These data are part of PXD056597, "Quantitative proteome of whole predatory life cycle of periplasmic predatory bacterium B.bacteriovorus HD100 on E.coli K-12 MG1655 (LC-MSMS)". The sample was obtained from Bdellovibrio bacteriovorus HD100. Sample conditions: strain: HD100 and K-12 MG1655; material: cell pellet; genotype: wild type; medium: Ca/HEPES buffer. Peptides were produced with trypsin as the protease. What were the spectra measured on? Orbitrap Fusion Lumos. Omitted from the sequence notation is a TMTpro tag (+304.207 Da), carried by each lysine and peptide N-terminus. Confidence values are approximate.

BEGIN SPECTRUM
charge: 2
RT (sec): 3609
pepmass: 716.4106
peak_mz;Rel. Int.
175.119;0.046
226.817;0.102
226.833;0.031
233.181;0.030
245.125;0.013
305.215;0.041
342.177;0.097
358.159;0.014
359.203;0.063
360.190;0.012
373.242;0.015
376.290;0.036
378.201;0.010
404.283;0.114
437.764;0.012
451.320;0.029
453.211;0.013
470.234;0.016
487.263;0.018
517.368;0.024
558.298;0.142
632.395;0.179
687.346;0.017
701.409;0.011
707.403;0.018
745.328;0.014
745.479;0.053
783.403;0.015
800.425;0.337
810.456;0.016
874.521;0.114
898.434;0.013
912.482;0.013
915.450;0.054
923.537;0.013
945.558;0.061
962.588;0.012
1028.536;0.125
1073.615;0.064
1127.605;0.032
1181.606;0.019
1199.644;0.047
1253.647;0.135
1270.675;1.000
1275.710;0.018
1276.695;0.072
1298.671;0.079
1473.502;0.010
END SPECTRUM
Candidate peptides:
1. VLDIEAQPSR 0.99
Modifications: only the fixed ones
Elemental formula: C56[13C]7H107N15[15N]2O20
Monoisotopic mass: 1430.8054 Da
Error: +0.9 ppm
Cleavages seen: 8 of 9
From protein: Uncharacterized protein (Bd2787, Q6MJJ0)
Location: 55-64
Protein's organism: Bdellovibrio bacteriovorus
Residues whose order the peaks leave open: P8-S9
Peaks accounted for: 175.119 [y1], 359.203 [y3], 487.263 [y4], 558.298 [y5], 687.346 [y6], 800.425 [y7], 915.450 [y8], 1028.536 [y9], 404.283 [b1], 517.368 [b2], 632.395 [b3], 745.479 [b4], 874.521 [b5], 945.558 [b6], 1073.615 [b7], 245.125 [y2-NH3], 342.177 [y3-NH3], 470.234 [y4-NH3], 783.403 [y7-NH3], 898.434 [y8-NH3], 376.290 [a1], 707.403 [precursor-H2O^2], 358.159 [int DIE], 305.215 [whole tag]